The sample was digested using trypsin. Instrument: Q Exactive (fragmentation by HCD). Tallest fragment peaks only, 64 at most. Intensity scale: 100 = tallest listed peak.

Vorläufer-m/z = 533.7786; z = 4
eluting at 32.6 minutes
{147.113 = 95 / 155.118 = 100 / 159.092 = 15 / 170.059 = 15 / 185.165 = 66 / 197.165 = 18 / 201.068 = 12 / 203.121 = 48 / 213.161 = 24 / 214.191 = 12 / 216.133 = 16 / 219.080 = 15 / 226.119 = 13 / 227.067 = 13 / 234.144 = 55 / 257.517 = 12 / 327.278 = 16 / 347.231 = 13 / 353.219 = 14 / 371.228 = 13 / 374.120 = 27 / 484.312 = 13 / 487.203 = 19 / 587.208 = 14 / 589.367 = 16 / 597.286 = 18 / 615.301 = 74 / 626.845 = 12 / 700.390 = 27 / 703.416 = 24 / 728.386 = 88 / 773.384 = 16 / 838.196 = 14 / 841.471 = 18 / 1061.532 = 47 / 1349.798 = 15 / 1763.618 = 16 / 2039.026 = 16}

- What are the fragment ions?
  {"147.113": "y1", "185.165": "internal-LV-CO", "213.161": "internal-LV", "214.191": "a2", "216.133": "y2-H2O", "234.144": "y2", "347.231": "y3", "353.219": "b3-H2O", "371.228": "b3", "374.120": "internal-EDE", "487.203": "internal-LEDE", "589.367": "y5", "597.286": "b5-H2O", "615.301": "b5", "700.390": "a6", "703.416": "y6", "728.386": "b6", "841.471": "b7", "1061.532": "y9"}

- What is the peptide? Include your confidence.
  KLEDEILVMDDQNNKLSK (confidence 0.99)

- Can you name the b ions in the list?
  b3, b5, b6 and b7.